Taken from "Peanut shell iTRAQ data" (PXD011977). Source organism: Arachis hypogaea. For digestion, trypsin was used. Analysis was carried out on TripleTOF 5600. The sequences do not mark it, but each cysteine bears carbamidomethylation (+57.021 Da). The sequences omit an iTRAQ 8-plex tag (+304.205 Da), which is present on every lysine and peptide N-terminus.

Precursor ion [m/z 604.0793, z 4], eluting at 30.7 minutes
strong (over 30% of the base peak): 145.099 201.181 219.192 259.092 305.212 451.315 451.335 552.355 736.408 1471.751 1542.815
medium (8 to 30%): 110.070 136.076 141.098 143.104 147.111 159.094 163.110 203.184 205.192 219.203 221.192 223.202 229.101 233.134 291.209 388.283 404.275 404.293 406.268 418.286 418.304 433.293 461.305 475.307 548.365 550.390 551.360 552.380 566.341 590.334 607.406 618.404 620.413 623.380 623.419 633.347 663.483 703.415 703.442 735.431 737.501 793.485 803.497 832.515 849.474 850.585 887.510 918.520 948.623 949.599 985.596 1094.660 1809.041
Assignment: KLEDDFDAFTATK
Confidence in the match: 99%
Other possibilities: nothing close
Chemical formula: C88[13C]21H173N24[15N]3O33; Calculated monoisotopic mass: 2412.3305 Da; Cleavages seen: 8 of 12; Organism: Arachis hypogaea; Order not fixed by the main ion series: E3-D4, D5-D7, F9-T10
Marked peaks:
305.212	tag ion
451.315	y1
552.355	y2
623.419	y3
736.408	b7 2+
737.501	b1
850.585	b2
1094.660	b4
1471.751	b7
1542.815	b8